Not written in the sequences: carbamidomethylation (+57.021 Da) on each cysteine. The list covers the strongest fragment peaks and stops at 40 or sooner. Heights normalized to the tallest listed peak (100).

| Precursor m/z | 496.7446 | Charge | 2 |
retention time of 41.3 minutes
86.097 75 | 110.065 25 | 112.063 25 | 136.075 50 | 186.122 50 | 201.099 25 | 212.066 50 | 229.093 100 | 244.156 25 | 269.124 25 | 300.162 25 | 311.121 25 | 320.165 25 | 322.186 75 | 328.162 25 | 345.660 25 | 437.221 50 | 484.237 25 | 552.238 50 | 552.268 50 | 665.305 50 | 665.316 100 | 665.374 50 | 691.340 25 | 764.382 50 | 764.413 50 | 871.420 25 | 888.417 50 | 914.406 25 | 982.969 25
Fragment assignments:
b2 229.093
y5 665.316
L/I immonium 86.097
y2 322.186
b2-NH3 212.066
y3 437.221
y4 552.238
y6 764.382
a2 201.099
a3 300.162
b3 328.162
Best hit: NNVIDDFR
Est. probability: 99%
Modifications: none | Formula: C42H65N13O15 | Precursor mass error: +2.4 ppm | Matched intensity: 49% | Backbone bonds with an ion: 5 of 7 | Measured neutral mass: 991.475 Da | Order taken from the database: F7-R8

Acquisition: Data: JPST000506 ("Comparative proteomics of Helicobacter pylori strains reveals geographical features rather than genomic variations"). Peptides were produced with trypsin as the protease.